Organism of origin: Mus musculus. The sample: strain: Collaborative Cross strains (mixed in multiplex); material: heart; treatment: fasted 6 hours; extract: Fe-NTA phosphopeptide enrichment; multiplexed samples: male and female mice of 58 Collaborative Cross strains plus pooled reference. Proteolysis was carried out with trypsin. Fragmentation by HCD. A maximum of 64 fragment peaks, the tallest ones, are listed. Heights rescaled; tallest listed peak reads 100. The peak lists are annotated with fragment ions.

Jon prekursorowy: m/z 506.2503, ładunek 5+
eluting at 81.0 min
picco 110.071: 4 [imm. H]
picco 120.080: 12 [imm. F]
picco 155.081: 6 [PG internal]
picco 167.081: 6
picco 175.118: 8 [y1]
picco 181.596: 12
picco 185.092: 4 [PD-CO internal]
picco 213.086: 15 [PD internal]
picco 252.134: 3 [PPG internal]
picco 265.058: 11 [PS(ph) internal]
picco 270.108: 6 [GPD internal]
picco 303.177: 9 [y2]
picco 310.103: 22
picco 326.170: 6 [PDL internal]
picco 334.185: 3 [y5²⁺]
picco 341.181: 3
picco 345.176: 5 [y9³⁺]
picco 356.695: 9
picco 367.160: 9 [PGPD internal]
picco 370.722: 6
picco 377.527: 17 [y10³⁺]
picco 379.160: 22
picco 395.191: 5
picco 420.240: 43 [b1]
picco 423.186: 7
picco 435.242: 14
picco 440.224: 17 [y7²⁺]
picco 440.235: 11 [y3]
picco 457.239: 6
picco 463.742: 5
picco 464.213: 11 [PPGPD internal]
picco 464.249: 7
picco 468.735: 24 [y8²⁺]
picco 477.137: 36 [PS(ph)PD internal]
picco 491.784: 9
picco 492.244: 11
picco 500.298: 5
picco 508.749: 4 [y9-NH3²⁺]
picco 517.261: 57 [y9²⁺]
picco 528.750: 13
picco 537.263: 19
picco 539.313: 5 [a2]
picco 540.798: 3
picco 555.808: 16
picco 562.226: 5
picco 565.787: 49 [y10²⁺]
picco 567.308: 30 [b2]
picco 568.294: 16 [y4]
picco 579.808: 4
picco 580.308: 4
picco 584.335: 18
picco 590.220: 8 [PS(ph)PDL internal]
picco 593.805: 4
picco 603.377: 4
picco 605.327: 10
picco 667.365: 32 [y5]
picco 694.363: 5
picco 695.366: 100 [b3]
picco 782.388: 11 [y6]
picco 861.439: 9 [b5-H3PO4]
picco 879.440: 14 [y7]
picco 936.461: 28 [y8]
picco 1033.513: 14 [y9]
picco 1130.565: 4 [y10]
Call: (tmtpro)-DFQPS(ph)PDLIPPGPDVQHQR (very high)
Modifications: a TMTpro tag on the N-terminus and phosphorylation on S5
Monoisotopic mass: 2526.2229 Da
Precursor error: -3.1 ppm
Explained intensity: 72%
Bond coverage: 13 of 18
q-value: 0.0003
Stretches of unproven order: P4-I9